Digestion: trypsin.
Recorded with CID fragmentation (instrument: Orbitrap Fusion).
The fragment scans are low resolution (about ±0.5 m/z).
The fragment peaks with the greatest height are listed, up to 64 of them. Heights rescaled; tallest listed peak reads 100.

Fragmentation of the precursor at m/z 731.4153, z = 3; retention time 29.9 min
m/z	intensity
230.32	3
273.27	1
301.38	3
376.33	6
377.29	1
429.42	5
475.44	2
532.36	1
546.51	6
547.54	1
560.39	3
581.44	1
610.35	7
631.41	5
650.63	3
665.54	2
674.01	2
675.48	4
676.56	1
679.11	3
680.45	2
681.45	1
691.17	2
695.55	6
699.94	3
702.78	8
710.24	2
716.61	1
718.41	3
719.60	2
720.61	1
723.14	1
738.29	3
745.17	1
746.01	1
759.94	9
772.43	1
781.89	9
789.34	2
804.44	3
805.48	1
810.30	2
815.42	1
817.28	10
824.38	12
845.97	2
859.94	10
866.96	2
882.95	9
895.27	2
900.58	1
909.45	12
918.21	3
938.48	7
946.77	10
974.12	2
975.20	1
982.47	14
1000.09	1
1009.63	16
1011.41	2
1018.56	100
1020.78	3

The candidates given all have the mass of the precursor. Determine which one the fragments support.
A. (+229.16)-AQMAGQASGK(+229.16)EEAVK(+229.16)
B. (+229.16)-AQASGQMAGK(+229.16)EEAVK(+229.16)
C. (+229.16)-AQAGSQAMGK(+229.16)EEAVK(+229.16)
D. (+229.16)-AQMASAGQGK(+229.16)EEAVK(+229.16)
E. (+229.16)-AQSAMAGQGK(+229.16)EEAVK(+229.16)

Option D. The b and y ion matches total 20 for A, 17 for B, 17 for C, 26 for D and 22 for E.

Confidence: almost certain
Annotation: y(1)+ +K(+229.16) = 376.33 | y(2)+ +V = 475.44 | y(3)+ +A = 546.51 | y(4)+ +E = 675.48 | y(5)+ +E = 804.44 | y(11)++ = 781.89 | y(12)++ +A = 817.28 | y(13)++ +M = 882.95 | y(14)++ +Q = 946.77 | b(1)+ +(+229.16)-A = 301.38 | b(2)+ +Q = 429.42 | b(3)+ +M = 560.39 | b(4)+ +A = 631.41 | b(5)+ +S = 718.41 | b(6)+ +A = 789.34 | b(12)++ = 824.38 | b(13)++ +A = 859.94 | b(14)++ +V = 909.45 | y(1)+ 13C = 377.29 | y(3)+ 13C = 547.54 | y(4)+ 13C = 676.56 | y(5)+ 13C = 805.48